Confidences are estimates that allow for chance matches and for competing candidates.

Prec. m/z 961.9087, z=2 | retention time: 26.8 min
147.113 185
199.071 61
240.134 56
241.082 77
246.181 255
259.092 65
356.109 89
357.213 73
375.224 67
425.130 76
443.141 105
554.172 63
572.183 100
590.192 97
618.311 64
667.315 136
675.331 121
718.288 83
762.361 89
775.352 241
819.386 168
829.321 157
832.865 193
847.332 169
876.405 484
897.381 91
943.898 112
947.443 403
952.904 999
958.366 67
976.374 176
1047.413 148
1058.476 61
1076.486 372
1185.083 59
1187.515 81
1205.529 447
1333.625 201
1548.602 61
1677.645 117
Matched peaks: y1+ +K 147.113 | y2+ +V 246.181 | y3+ +E 375.224 | y6+ +GGE 618.311 | y7+ +G 675.331 | y8+ +S 762.361 | y9+ +G 819.386 | y10+ +G 876.405 | y11+ +A 947.443 | y12+ +E 1076.486 | y13+ +E 1205.529 | y14+ +K 1333.625 | y14++ 667.315 | y16++ +SE 775.352 | y17++ +D 832.865 | y18++ +E 897.381 | b2+ +EE 259.092 | b5+ +DSE 590.192 | b6+ +K 718.288 | b7+ +E 847.332 | b8+ +E 976.374 | b9+ +A 1047.413 | b16+ 1548.602 | b17+ +E 1677.645 | y3-H2O+ 357.213 | y12-H2O+ 1058.476 | y13-H2O+ 1187.515 | b2-H2O+ 241.082 | b3-H2O+ 356.109 | b4-H2O+ 443.141 | b5-H2O+ 572.183 | b7-H2O+ 829.321 | b8-H2O+ 958.366 | parent-H2O++ 952.904
Candidates, best first:
1. EEDSEKEEAGGSGGGEEVK (very high, 99%)
PTMs: none
Mass error: +0.2 ppm
Explained intensity: 94%

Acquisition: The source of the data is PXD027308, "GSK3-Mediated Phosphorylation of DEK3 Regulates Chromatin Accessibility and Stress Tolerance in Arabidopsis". Sampled organism(s): Arabidopsis thaliana. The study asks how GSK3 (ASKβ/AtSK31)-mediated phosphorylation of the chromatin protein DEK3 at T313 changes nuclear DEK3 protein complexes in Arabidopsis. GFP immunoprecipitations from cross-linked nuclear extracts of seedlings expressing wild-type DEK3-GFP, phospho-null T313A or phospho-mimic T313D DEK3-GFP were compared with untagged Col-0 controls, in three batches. Sample conditions: material: seedling nuclei; time: 10 days old; genotype: DEK3 T313A-GFP (phospho-null); treatment: GFP immunoprecipitation; extract: anti-GFP pull-down of cross-linked nuclear extract. The proteins had been digested by trypsin. MS/MS on Q Exactive, fragmentation by HCD.